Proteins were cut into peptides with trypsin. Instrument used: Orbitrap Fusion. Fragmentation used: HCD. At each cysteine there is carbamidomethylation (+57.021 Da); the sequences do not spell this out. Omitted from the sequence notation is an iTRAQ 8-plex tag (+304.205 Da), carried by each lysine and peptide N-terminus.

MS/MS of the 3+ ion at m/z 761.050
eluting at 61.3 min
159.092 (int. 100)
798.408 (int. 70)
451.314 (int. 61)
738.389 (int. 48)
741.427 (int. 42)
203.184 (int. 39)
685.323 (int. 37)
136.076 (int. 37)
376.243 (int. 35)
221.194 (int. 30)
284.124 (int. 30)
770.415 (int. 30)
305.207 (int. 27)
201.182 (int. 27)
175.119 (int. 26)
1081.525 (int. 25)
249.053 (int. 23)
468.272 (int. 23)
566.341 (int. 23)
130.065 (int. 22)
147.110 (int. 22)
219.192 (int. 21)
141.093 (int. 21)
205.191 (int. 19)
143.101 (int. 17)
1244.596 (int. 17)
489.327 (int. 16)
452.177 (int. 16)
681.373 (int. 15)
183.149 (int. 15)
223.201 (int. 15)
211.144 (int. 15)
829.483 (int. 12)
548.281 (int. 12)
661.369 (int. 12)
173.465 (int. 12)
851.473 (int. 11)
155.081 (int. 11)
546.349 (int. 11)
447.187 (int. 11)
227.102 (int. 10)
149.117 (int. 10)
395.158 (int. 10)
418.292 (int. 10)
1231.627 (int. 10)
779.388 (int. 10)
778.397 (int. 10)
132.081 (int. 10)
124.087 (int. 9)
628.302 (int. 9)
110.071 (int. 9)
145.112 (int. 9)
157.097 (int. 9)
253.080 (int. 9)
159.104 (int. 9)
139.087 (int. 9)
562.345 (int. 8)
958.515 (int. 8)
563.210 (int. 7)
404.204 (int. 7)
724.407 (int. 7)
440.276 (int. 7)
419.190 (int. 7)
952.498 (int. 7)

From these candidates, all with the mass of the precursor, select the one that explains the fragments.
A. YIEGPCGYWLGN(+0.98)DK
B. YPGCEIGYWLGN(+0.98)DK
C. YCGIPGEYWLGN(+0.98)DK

C = YCGIPGEYWLGN(+0.98)DK.

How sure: 99%
Matched peaks: imm(Y) = 136.076, imm(W) = 159.092, PGE internal = 284.124, a1 = 440.276, PGEY internal = 447.187, y1 = 451.314, b1 = 468.272, y2 = 566.341, b2 = 628.302, y3 = 681.373, b3 = 685.323, y4 = 738.389, a4 = 770.415, b4 = 798.408, y5 = 851.473, b7 = 1081.525, b8 = 1244.596